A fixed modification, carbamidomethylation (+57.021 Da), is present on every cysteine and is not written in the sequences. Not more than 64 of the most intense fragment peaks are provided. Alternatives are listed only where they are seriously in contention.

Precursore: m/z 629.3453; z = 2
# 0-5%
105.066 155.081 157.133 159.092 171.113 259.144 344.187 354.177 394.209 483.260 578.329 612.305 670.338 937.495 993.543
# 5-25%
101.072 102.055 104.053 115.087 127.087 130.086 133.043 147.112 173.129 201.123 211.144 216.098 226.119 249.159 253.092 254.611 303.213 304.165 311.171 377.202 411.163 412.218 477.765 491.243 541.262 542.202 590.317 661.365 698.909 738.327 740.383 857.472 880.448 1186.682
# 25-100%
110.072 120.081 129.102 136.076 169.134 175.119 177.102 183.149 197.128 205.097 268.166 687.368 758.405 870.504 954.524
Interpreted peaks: {"147.11": "y1", "377.20": "y3", "491.24": "y4", "590.32": "y5", "687.37": "y6", "344.19": "y6^2", "758.41": "y7", "857.47": "y8", "954.52": "y9", "477.77": "y9^2", "205.10": "b2", "304.17": "b3", "129.10": "y1-18", "130.09": "y1-17", "670.34": "y6-17", "937.50": "y9-17", "177.10": "a2", "169.13": "int(VP-28)", "171.11": "int(VA)", "197.13": "int(VP)", "216.10": "int(NT)", "268.17": "int(PVA)", "311.17": "int(PVN)", "412.22": "int(PVNT)", "541.26": "int(PVNTE)", "578.33": "int(PVAPVN)", "102.06": "immonium E", "120.08": "immonium F"}
Peptide matches: {"GFVPVAPVNTEK": "confident, 99%"}
Mods: none; Precursor error: -0.3 ppm; Cleavages seen: 9 of 11; Source protein: AB hydrolase-1 domain-containing protein (DPMN_151802, A0A9D4FJ73); Precursor neutral mass: 1256.676 Da; Residues the ladder does not order: G1-F2, T10-E11

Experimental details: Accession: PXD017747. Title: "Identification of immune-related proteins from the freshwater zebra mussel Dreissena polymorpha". Taxon: Dreissena polymorpha. Digest: trypsin. Which instrument? Q Exactive HF.